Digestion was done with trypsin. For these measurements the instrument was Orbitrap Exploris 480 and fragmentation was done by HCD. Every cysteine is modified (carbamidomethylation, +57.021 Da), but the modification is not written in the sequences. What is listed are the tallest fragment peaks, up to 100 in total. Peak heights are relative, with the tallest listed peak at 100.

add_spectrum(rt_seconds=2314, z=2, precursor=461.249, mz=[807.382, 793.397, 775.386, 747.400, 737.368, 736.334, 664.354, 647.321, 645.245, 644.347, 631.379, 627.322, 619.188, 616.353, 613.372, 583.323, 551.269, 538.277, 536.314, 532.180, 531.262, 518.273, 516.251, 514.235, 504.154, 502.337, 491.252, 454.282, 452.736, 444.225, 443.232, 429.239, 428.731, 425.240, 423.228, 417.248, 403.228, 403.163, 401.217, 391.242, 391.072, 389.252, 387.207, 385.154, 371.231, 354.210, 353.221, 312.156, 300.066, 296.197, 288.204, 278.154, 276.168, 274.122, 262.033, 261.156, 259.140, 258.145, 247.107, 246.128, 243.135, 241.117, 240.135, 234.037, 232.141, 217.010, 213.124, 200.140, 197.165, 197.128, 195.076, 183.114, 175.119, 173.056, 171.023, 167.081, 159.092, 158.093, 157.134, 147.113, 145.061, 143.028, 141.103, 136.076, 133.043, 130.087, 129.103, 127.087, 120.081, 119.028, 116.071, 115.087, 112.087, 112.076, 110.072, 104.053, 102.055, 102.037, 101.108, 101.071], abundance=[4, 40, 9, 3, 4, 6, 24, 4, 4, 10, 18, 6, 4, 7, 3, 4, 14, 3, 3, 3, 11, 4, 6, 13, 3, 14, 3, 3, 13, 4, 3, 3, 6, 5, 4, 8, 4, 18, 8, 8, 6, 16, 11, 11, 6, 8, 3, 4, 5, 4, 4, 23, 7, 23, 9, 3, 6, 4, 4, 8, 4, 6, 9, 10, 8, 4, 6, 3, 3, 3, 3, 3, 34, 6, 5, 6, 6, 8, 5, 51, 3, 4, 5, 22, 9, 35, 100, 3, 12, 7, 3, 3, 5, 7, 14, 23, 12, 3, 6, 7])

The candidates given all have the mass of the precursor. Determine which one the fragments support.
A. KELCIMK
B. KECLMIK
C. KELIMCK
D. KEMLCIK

Best fit: A

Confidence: 0.99
Assignments: 101.108 = a1, 102.055 = imm. E, 104.053 = imm. M, 129.103 = y1-H2O, 130.087 = y1-NH3, 133.043 = imm. C(cam), 147.113 = y1, 240.135 = b2-H2O, 241.117 = b2-NH3, 258.145 = b2, 278.154 = y2, 353.221 = b3-H2O, 371.231 = b3, 385.154 = internal ELC-H2O, 387.207 = internal LCI, 391.242 = y3, 403.163 = internal ELC, 452.736 = precursor-NH3(2+), 514.235 = b4-NH3, 516.251 = internal ELCI, 531.262 = b4, 551.269 = y4, 616.353 = a5, 627.322 = b5-NH3, 644.347 = b5, 664.354 = y5, 775.386 = b6, 793.397 = y6